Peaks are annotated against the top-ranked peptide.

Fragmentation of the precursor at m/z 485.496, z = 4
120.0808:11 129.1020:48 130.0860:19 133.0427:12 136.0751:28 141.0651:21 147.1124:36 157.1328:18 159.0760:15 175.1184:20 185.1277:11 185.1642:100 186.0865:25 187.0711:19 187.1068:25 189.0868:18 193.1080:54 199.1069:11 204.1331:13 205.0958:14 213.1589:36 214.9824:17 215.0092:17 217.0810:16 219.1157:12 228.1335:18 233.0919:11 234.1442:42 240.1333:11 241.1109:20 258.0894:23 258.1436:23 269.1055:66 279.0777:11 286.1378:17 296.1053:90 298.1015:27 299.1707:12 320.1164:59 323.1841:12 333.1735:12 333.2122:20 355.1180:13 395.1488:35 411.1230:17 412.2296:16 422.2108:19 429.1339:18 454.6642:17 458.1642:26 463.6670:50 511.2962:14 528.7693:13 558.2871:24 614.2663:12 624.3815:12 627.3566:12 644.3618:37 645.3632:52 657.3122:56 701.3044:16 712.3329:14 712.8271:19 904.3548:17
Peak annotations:
m/z 147.1124: y_1 +K
m/z 234.1442: y_2 +S
m/z 333.2122: y_3 +V
m/z 528.7693: y_9^2
m/z 657.3122: y_11^2 +PC(+57.02)
m/z 213.1589: b_2 +VL
m/z 129.1020: y_1-H2O
m/z 130.0860: y_1-NH3
m/z 712.3329: y_12-H2O^2
m/z 712.8271: y_12-NH3^2
m/z 185.1642: a_2
m/z 286.1378: int ADV
m/z 395.1488: int PC(+57.02)H
m/z 133.0427: immonium C(cam)
Proposed peptide: VLADVQPC(+57.02)HDN(+0.98)DKIVSK
Est. probability: 80%
Other contenders: something else [20%]

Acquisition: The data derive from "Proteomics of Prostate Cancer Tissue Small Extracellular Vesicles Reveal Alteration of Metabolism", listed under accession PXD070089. The biological source of the sample is Mus musculus. Experimental condition: material: prostate tissue small extracellular vesicles; extract: ultracentrifugation with iodixanol density cushion. The protease here was trypsin. Fragment spectra were generated by HCD and measured on Q Exactive HF.